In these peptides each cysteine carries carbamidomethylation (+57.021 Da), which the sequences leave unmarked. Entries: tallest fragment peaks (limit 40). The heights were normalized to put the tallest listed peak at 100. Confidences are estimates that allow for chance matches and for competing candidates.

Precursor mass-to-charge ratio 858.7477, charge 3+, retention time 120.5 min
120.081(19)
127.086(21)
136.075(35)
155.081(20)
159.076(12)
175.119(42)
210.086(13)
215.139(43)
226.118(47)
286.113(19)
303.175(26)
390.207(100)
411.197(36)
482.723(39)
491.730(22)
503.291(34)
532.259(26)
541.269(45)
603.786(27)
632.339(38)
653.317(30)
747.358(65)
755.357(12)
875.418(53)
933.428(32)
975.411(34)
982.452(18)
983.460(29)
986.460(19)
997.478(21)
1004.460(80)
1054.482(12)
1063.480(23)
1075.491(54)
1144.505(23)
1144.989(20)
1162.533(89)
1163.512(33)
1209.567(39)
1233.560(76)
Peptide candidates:
1. ELPQGQTGSVGTSVASAEQDELSQR - secure, 99%
Share of listed intensity explained: 62%
Backbone bonds with an ion: 13 of 24
Measured neutral mass: 2573.221 Da
Fragment ions:
ion	m/z
internal TG	159.08
y1	175.12
a2	215.14
internal PQ	226.12
y2	303.18
y3	390.21
internal PQGQ	411.20
y4	503.29
y5	632.34
b6	653.32
y6	747.36
y7	875.42
y8-H2O	986.46
b10	997.48
y8	1004.46
y9	1075.49
y10-H2O	1144.51
y10	1162.53
y11	1233.56

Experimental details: Sample organism: Homo sapiens. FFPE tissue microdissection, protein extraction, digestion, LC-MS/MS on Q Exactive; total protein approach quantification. Sample conditions: material: colorectal tissue, microdissected cells (FFPE); clinical group: normal mucosa. The experiment used HCD for fragmentation.